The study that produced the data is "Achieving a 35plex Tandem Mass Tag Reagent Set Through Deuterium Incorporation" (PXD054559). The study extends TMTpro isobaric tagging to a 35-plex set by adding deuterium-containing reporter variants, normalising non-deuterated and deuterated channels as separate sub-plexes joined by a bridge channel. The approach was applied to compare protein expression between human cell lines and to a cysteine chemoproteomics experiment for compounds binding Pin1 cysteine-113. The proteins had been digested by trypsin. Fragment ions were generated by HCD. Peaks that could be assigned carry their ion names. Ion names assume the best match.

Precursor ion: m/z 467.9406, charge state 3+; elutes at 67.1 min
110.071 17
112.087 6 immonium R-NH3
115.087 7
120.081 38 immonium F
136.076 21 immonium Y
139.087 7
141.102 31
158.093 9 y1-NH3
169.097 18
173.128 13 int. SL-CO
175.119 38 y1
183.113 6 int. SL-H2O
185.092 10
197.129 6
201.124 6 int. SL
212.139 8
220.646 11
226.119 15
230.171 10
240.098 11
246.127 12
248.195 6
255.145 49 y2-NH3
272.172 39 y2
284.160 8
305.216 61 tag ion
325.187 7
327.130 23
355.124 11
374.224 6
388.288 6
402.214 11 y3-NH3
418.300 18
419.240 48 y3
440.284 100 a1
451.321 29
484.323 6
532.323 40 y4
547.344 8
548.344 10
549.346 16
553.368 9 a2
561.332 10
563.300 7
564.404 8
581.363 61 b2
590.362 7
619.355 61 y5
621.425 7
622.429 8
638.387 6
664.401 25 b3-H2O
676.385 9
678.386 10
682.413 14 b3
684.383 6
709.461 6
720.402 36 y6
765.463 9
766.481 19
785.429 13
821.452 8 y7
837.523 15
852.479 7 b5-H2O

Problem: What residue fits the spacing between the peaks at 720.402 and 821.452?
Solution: The match is threonine (T): gap 101.050, residue mass 101.048.

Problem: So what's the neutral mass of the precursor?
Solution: 1400.800 Da. Working: subtract the proton mass 1.00728 from the m/z, then multiply by 3.

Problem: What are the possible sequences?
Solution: (tmtpro)-YLTTSLFPR (0.98)

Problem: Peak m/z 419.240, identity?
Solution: The peak at m/z 419.240 belongs to y3, i.e. the last 3 residues (FPR), charge 1+.

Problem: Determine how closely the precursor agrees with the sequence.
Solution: Expected m/z 467.9402; deviation +0.8 ppm.